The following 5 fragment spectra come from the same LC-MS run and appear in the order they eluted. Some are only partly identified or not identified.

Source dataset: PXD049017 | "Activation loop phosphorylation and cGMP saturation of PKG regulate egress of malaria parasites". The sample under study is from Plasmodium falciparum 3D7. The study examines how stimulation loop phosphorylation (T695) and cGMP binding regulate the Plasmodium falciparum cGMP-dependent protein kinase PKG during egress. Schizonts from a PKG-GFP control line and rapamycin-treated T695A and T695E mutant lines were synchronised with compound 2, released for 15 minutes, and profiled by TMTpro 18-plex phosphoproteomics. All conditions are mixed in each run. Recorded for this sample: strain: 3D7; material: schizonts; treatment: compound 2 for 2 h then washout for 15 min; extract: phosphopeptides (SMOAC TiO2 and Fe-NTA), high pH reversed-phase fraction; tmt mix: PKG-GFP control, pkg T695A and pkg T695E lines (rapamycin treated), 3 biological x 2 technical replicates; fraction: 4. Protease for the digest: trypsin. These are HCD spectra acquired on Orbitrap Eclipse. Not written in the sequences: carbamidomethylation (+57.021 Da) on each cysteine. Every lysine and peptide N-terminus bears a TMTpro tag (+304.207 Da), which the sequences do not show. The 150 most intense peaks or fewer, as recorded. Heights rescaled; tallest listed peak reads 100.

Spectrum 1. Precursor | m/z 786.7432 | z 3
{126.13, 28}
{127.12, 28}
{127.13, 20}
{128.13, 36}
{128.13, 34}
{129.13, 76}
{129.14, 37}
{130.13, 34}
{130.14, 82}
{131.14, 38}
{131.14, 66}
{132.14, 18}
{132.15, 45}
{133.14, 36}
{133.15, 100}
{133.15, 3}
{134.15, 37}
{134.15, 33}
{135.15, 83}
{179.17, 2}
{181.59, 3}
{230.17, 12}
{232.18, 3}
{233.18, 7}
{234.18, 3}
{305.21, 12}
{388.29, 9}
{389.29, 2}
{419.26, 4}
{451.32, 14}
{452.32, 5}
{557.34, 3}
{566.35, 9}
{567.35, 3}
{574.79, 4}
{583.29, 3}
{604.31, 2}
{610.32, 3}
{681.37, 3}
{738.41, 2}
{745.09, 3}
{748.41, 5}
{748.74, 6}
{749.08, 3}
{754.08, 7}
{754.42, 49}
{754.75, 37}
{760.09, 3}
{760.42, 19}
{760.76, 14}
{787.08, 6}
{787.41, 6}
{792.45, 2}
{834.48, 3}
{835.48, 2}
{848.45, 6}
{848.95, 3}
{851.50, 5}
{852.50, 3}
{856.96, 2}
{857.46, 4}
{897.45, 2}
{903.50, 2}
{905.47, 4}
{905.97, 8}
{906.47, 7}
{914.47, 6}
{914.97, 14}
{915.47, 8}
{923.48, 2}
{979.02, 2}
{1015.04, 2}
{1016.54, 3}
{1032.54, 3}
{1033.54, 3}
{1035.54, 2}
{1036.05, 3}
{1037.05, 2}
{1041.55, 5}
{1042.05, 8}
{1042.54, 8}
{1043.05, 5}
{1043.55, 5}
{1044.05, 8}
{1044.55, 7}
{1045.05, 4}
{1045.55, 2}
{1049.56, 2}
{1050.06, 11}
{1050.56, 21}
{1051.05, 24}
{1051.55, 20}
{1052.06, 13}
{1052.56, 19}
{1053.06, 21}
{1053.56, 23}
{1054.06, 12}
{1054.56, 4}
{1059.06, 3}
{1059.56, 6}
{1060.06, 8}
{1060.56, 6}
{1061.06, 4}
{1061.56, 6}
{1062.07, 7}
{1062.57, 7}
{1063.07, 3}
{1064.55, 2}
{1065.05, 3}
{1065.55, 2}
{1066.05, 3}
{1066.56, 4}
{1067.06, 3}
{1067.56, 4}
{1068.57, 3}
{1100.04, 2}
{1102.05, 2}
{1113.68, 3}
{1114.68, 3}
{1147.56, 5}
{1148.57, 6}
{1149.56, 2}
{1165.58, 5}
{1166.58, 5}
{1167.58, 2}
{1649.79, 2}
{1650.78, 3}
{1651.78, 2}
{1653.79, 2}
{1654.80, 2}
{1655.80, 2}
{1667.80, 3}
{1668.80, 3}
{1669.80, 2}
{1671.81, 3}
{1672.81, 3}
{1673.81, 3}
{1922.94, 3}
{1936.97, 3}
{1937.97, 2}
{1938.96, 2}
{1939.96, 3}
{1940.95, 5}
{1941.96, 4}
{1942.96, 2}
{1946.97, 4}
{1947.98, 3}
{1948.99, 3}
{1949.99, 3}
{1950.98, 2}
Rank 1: NSTARS[Phospho]EDKDDK
Conf.: 0.99
Modifications: phosphorylation on S6
Formula: C76[13C]21H164N21[15N]6O37P
Theoretical neutral mass: 2357.2046 Da
Precursor mass error: +1.4 ppm
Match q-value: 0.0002
Protein match: Uncharacterized protein (PF3D7_0918700, Q8I2W6)
Peak assignments: 126.13 [reporter]; 127.12 [reporter]; 127.13 [reporter]; 128.13 [reporter]; 128.13 [reporter]; 129.13 [reporter]; 129.14 [reporter]; 130.13 [reporter]; 130.14 [reporter]; 131.14 [reporter]; 131.14 [reporter]; 132.14 [reporter]; 132.15 [reporter]; 133.14 [reporter]; 133.15 [reporter]; 133.15 [reporter]; 134.15 [reporter]; 134.15 [reporter]; 135.15 [reporter]; 305.21 [tag ion]; 419.26 [b(1)]; 451.32 [y(1)]; 452.32 [y(1) iso1]; 557.34 [y(4)²⁺]; 566.35 [y(2)]; 567.35 [y(2) iso1]; 681.37 [y(3)]; 754.08 [p-H3PO4³⁺]; 834.48 [b(5)]; 835.48 [b(5) iso1]; 903.50 [b(6)-H3PO4]; 905.47 [b(11)-H3PO4²⁺]; 1032.54 [b(7)-H3PO4]; 1033.54 [b(7)-H3PO4 iso1]; 1113.68 [y(4)]; 1114.68 [y(4) iso1]; 1147.56 [b(8)-H3PO4]; 1148.57 [b(8)-H3PO4 iso1]; 1149.56 [b(8)-H3PO4 iso2]; 1922.94 [y(11)-NH3]

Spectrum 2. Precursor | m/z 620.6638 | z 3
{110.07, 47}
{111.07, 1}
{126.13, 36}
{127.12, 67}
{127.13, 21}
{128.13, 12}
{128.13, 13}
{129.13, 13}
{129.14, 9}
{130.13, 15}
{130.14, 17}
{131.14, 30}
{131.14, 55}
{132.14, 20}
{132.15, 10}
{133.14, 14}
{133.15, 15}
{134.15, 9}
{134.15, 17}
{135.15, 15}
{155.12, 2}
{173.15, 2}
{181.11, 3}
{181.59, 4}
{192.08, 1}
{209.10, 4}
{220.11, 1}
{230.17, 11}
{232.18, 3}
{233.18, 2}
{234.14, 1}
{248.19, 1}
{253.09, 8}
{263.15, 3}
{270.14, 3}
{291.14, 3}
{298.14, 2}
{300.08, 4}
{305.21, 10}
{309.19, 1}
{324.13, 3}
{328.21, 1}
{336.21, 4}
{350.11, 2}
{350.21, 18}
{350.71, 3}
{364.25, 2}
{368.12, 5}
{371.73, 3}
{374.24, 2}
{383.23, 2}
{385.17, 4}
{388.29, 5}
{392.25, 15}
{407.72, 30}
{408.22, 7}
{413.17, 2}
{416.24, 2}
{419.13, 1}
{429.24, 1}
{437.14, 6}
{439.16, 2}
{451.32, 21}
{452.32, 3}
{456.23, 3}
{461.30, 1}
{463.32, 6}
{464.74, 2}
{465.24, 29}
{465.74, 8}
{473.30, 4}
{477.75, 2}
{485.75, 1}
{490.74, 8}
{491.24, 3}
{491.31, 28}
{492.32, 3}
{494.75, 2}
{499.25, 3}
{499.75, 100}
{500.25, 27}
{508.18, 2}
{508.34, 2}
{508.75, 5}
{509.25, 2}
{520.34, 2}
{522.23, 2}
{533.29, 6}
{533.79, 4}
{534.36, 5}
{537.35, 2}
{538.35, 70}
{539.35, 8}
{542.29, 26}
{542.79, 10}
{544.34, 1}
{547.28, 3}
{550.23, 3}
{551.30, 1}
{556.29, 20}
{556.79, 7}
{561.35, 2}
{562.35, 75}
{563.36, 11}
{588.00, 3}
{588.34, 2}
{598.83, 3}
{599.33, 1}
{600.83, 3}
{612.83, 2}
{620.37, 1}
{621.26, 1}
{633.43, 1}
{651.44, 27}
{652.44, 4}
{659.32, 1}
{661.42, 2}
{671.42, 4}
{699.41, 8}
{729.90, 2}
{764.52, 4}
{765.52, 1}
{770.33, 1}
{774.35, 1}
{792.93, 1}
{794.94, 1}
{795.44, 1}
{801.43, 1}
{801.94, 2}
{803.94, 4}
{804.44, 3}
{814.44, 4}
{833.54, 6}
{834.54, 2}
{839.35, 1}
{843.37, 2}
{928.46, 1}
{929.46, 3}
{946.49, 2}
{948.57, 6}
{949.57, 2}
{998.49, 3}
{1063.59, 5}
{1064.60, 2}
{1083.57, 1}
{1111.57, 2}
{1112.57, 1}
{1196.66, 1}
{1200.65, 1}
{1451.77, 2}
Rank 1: SVAHDDS[Phospho]LISK
Conf.: 0.99
Modifications: phosphorylation on S7
Formula: C65[13C]14H133N16[15N]4O28P
Theoretical neutral mass: 1858.9687 Da
Precursor mass error: +0.5 ppm
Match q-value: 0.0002
Protein match: HECT-type E3 ubiquitin transferase (PF3D7_0704600, C0H4K6)
Peak assignments: 110.07 [imm H]; 111.07 [imm H iso1]; 126.13 [reporter]; 127.12 [reporter]; 127.13 [reporter]; 128.13 [reporter]; 128.13 [reporter]; 129.13 [reporter]; 129.14 [reporter]; 130.13 [reporter]; 130.14 [reporter]; 131.14 [reporter]; 131.14 [reporter]; 132.14 [reporter]; 132.15 [reporter]; 133.14 [reporter]; 133.15 [reporter]; 134.15 [reporter]; 134.15 [reporter]; 135.15 [reporter]; 181.11 [internal AH-CO]; 209.10 [internal AH]; 253.09 [internal HD]; 305.21 [tag ion]; 324.13 [internal AHD]; 350.21 [b(4)²⁺]; 350.71 [b(4)²⁺ iso1]; 364.25 [a(1)]; 368.12 [internal HDD]; 392.25 [b(1)]; 407.72 [b(5)²⁺]; 408.22 [b(5)²⁺ iso1]; 439.16 [internal AHDD]; 451.32 [y(1)]; 452.32 [y(1) iso1]; 456.23 [b(6)-H2O²⁺]; 463.32 [a(2)]; 465.24 [b(6)²⁺]; 465.74 [b(6)²⁺ iso1]; 473.30 [b(2)-H2O]; 491.31 [b(2)]; 492.32 [b(2) iso1]; 499.75 [b(7)-H3PO4²⁺]; 500.25 [b(7)-H3PO4²⁺ iso1]; 520.34 [y(2)-H2O]; 534.36 [a(3)]; 538.35 [y(2)]; 539.35 [y(2) iso1]; 544.34 [b(3)-H2O]; 556.29 [b(8)-H3PO4²⁺]; 556.79 [b(8)-H3PO4²⁺ iso1]; 562.35 [b(3)]; 563.36 [b(3) iso1]; 588.00 [p-H3PO4³⁺]; 588.34 [p-H3PO4³⁺ iso1]; 600.83 [y(8)-H3PO4²⁺]; 612.83 [b(9)-H3PO4²⁺]; 633.43 [y(3)-H2O]; 651.44 [y(3)]; 652.44 [y(3) iso1]; 671.42 [a(4)]; 699.41 [b(4)]; 764.52 [y(4)]; 765.52 [y(4) iso1]; 814.44 [b(5)]; 833.54 [y(5)-H3PO4]; 834.54 [y(5)-H3PO4 iso1]; 929.46 [b(6)]; 948.57 [y(6)-H3PO4]; 949.57 [y(6)-H3PO4 iso1]; 998.49 [b(7)-H3PO4]; 1063.59 [y(7)-H3PO4]; 1064.60 [y(7)-H3PO4 iso1]; 1111.57 [b(8)-H3PO4]; 1112.57 [b(8)-H3PO4 iso1]; 1200.65 [y(8)-H3PO4]

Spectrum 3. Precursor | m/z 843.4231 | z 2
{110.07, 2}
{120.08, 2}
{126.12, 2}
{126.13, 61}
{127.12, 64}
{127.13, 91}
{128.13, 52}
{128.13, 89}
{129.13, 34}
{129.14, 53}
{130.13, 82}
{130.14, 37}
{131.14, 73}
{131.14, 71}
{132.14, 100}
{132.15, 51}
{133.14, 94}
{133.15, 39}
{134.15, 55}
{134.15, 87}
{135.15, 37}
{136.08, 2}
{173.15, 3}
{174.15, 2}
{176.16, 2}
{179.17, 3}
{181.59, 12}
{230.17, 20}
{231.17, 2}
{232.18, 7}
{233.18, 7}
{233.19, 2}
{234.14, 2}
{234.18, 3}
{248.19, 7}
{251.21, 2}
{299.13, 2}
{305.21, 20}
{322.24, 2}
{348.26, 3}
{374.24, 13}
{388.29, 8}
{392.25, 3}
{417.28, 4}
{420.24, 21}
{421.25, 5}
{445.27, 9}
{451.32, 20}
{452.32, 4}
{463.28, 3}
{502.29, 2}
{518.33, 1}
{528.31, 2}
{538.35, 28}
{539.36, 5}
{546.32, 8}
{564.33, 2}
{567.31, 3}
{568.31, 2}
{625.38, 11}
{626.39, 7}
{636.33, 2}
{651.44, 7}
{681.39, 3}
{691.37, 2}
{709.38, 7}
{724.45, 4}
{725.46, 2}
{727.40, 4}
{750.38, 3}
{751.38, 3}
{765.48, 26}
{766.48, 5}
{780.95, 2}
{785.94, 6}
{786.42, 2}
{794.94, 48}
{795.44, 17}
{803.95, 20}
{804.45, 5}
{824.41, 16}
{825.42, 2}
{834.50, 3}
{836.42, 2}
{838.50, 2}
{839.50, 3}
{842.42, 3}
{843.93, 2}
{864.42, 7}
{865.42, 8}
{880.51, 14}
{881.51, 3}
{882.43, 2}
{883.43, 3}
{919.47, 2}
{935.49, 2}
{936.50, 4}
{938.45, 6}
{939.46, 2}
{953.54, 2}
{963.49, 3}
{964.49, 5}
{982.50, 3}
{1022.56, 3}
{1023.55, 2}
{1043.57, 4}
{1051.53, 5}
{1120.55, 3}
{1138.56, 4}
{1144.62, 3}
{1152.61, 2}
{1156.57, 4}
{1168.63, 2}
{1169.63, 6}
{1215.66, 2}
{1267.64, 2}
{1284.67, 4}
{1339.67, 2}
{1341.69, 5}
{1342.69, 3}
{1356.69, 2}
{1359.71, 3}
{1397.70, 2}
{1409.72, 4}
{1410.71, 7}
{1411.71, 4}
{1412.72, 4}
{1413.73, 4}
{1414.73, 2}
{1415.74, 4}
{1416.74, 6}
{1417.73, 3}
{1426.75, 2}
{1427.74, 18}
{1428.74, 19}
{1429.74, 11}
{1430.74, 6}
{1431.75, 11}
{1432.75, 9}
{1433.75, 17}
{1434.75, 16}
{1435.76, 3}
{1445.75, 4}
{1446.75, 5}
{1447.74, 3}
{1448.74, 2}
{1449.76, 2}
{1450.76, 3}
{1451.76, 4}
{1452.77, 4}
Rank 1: DFS[Phospho]NNVSSK
Conf.: 0.99
Modifications: phosphorylation on S3
Formula: C57[13C]14H115N14[15N]4O26P
Theoretical neutral mass: 1684.8319 Da
Precursor mass error: -0.1 ppm
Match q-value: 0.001
Protein match: Guanylate cyclase alpha (GCalpha, Q8IHY1)
Peak assignments: 120.08 [imm F]; 126.12 [reporter]; 126.13 [reporter]; 127.12 [reporter]; 127.13 [reporter]; 128.13 [reporter]; 128.13 [reporter]; 129.13 [reporter]; 129.14 [reporter]; 130.13 [reporter]; 130.14 [reporter]; 131.14 [reporter]; 131.14 [reporter]; 132.14 [reporter]; 132.15 [reporter]; 133.14 [reporter]; 133.15 [reporter]; 134.15 [reporter]; 134.15 [reporter]; 135.15 [reporter]; 305.21 [tag ion]; 392.25 [a(1)]; 420.24 [b(1)]; 421.25 [b(1) iso1]; 451.32 [y(1)]; 452.32 [y(1) iso1]; 538.35 [y(2)]; 539.36 [y(2) iso1]; 567.31 [b(2)]; 625.38 [y(3)]; 626.39 [y(3) iso1]; 636.33 [b(3)-H3PO4]; 724.45 [y(4)]; 725.46 [y(4) iso1]; 750.38 [b(4)-H3PO4]; 838.50 [y(5)]; 864.42 [b(5)-H3PO4]; 963.49 [b(6)-H3PO4]; 1168.63 [y(8)-H3PO4]

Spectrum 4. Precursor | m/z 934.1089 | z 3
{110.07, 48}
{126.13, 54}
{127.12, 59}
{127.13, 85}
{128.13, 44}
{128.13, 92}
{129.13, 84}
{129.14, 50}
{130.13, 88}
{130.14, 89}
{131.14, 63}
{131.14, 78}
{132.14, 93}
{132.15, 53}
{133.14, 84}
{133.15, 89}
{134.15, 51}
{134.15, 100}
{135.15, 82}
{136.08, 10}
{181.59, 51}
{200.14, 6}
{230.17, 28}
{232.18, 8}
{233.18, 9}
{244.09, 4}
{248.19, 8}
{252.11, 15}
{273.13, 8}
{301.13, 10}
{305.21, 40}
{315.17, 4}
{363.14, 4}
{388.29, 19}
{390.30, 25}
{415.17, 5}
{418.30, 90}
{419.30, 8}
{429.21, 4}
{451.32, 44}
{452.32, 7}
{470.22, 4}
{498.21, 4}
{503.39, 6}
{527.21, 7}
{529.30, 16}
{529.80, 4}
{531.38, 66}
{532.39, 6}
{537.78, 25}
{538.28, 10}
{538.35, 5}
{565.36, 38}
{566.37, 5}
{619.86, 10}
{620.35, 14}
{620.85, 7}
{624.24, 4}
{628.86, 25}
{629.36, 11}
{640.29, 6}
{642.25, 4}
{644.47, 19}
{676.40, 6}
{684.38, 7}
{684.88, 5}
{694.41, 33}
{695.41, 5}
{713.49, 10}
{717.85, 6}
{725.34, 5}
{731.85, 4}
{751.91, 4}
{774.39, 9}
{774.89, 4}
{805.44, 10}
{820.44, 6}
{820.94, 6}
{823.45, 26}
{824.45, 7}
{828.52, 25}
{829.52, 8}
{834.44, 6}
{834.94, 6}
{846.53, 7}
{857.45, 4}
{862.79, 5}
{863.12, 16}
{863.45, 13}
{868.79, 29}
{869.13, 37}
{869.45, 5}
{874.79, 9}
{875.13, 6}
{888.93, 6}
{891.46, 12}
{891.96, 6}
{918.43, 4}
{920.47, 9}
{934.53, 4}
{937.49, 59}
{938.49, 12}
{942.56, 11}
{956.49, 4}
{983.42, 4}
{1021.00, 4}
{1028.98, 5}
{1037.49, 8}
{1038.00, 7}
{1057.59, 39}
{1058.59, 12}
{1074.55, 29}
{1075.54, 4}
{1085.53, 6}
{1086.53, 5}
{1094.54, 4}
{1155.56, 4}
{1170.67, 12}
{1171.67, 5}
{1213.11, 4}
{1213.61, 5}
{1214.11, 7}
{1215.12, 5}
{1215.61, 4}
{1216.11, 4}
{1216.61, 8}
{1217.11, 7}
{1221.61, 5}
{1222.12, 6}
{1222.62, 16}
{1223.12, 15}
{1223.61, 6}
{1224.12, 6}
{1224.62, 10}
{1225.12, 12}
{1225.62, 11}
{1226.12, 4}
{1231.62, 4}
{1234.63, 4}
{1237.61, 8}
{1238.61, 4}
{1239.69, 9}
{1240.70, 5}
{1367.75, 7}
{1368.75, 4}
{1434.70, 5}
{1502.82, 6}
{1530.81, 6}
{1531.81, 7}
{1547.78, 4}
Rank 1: LILS[Phospho]DNDLS[Phospho]QYHNEENK
Conf.: 0.99
Modifications: phosphorylation on S4 and phosphorylation on S9
Formula: C102[13C]14H186N26[15N]4O45P2
Theoretical neutral mass: 2799.3015 Da
Precursor mass error: +1.2 ppm
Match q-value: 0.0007
Protein match: Phosphatidylinositol transfer protein, putative (PF3D7_1351000, Q8IDI9)
Peak assignments: 110.07 [imm H]; 126.13 [reporter]; 127.12 [reporter]; 127.13 [reporter]; 128.13 [reporter]; 128.13 [reporter]; 129.13 [reporter]; 129.14 [reporter]; 130.13 [reporter]; 130.14 [reporter]; 131.14 [reporter]; 131.14 [reporter]; 132.14 [reporter]; 132.15 [reporter]; 133.14 [reporter]; 133.15 [reporter]; 134.15 [reporter]; 134.15 [reporter]; 135.15 [reporter]; 136.08 [imm Y]; 244.09 [internal NE]; 252.11 [internal HN]; 273.13 [internal YH-CO]; 301.13 [internal YH]; 305.21 [tag ion]; 390.30 [a(1)]; 415.17 [internal YHN]; 418.30 [b(1)]; 419.30 [b(1) iso1]; 451.32 [y(1)]; 452.32 [y(1) iso1]; 503.39 [a(2)]; 531.38 [b(2)]; 532.39 [b(2) iso1]; 537.78 [y(6)²⁺]; 538.28 [y(6)²⁺ iso1]; 565.36 [y(2)]; 566.37 [y(2) iso1]; 644.47 [b(3)]; 676.40 [y(3)-H2O]; 694.41 [y(3)]; 695.41 [y(3) iso1]; 713.49 [b(4)-H3PO4]; 717.85 [y(9)-H3PO4²⁺]; 774.39 [y(10)-H3PO4²⁺]; 774.89 [y(10)-H3PO4²⁺ iso1]; 805.44 [y(4)-H2O]; 823.45 [y(4)]; 824.45 [y(4) iso1]; 828.52 [b(5)-H3PO4]; 829.52 [b(5)-H3PO4 iso1]; 888.93 [y(12)-H3PO4²⁺]; 920.47 [y(5)-NH3]; 937.49 [y(5)]; 938.49 [y(5) iso1]; 942.56 [b(6)-H3PO4]; 1057.59 [b(7)-H3PO4]; 1058.59 [b(7)-H3PO4 iso1]; 1074.55 [y(6)]; 1155.56 [b(7)]; 1170.67 [b(8)-H3PO4]; 1171.67 [b(8)-H3PO4 iso1]; 1237.61 [y(7)]; 1238.61 [y(7) iso1]; 1434.70 [y(9)-H3PO4]; 1547.78 [y(10)-H3PO4]

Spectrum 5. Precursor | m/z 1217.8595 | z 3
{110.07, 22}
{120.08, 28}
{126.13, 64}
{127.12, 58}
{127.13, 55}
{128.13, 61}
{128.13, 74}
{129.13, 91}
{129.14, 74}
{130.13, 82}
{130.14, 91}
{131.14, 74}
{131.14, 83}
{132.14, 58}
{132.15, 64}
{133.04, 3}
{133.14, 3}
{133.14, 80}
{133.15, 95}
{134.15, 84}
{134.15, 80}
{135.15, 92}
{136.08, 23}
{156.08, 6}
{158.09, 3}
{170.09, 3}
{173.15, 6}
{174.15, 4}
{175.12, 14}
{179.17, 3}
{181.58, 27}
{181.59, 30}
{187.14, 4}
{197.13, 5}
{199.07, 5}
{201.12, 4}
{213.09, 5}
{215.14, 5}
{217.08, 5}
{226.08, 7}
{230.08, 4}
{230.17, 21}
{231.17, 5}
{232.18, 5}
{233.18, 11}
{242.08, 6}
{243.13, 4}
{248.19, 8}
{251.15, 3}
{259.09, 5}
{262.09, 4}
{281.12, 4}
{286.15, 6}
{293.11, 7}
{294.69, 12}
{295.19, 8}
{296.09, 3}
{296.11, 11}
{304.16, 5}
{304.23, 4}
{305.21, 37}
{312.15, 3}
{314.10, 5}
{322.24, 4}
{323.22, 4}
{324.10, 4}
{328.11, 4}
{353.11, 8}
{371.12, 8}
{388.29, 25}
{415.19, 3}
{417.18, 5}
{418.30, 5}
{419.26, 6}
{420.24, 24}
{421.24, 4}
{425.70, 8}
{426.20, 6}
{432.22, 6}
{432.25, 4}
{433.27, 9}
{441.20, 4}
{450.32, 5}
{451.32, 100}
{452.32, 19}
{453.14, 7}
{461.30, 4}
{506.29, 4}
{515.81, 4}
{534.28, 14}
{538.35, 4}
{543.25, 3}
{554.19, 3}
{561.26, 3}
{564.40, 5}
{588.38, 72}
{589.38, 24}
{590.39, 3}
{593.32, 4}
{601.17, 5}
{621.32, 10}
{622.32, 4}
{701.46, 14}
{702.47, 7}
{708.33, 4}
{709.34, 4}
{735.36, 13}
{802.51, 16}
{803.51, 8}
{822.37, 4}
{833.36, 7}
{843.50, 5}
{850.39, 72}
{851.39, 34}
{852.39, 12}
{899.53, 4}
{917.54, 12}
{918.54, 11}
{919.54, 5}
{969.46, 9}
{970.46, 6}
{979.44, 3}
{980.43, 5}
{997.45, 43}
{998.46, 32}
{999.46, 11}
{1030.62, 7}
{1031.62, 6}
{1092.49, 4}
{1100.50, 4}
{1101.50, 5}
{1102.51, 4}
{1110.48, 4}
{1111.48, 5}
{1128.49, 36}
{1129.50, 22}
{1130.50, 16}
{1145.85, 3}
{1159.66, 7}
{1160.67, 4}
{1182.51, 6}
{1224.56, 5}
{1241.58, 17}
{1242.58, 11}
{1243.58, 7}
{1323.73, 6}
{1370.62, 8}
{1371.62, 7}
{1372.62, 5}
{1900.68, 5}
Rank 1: DNSNDFMLEGS[Phospho]DEDDTCYELDTLHK
Conf.: 0.70
Lower-ranked matches: DNSNDFMLEGSDEDDT[Phospho]CYELDTLHK [0.20]; DNSNDFMLEGSDEDDTCY[Phospho]ELDTLHK [0.05]
The peaks do not settle the modification site.
Protein match: ABC transporter I family member 1, putative (PF3D7_0319700, O97278)
Peak assignments for the first candidate: 110.07 [imm H]; 120.08 [imm F]; 126.13 [reporter]; 127.12 [reporter]; 127.13 [reporter]; 128.13 [reporter]; 128.13 [reporter]; 129.13 [reporter]; 129.14 [reporter]; 130.13 [reporter]; 130.14 [reporter]; 131.14 [reporter]; 131.14 [reporter]; 132.14 [reporter]; 132.15 [reporter]; 133.04 [imm C(cam)]; 133.14 [reporter]; 133.14 [reporter]; 133.15 [reporter]; 134.15 [reporter]; 134.15 [reporter]; 135.15 [reporter]; 136.08 [imm Y]; 187.14 [internal TL-CO]; 197.13 [internal TL-H2O]; 199.07 [internal DT-H2O]; 215.14 [internal TL]; 217.08 [internal DT]; 230.08 [internal ND]; 243.13 [internal LE]; 251.15 [internal LH]; 262.09 [internal TC]; 293.11 [internal YE]; 294.69 [y(2)²⁺]; 295.19 [y(2)²⁺ iso1]; 296.11 [internal CY-CO]; 305.21 [tag ion]; 324.10 [internal CY]; 420.24 [b(1)]; 421.24 [b(1) iso1]; 451.32 [y(1)]; 452.32 [y(1) iso1]; 453.14 [internal CYE]; 506.29 [a(2)]; 515.81 [y(6)²⁺]; 534.28 [b(2)]; 554.19 [internal TCYE]; 588.38 [y(2)]; 589.38 [y(2) iso1]; 590.39 [y(2) iso2]; 593.32 [a(3)]; 621.32 [b(3)]; 622.32 [b(3) iso1]; 701.46 [y(3)]; 702.47 [y(3) iso1]; 735.36 [b(4)]; 802.51 [y(4)]; 803.51 [y(4) iso1]; 833.36 [b(5)-NH3]; 850.39 [b(5)]; 851.39 [b(5) iso1]; 852.39 [b(5) iso2]; 899.53 [y(5)-H2O]; 917.54 [y(5)]; 918.54 [y(5) iso1]; 919.54 [y(5) iso2]; 969.46 [a(6)]; 970.46 [a(6) iso1]; 979.44 [b(6)-H2O]; 980.43 [b(6)-NH3]; 997.45 [b(6)]; 998.46 [b(6) iso1]; 999.46 [b(6) iso2]; 1030.62 [y(6)]; 1031.62 [y(6) iso1]; 1092.49 [y(16)-H3PO4²⁺]; 1100.50 [a(7)]; 1101.50 [a(7) iso1]; 1102.51 [a(7) iso2]; 1110.48 [b(7)-H2O]; 1111.48 [b(7)-NH3]; 1128.49 [b(7)]; 1129.50 [b(7) iso1]; 1130.50 [b(7) iso2]; 1159.66 [y(7)]; 1160.67 [y(7) iso1]; 1224.56 [b(8)-NH3]; 1241.58 [b(8)]; 1242.58 [b(8) iso1]; 1243.58 [b(8) iso2]; 1370.62 [b(9)]; 1371.62 [b(9) iso1]; 1372.62 [b(9) iso2]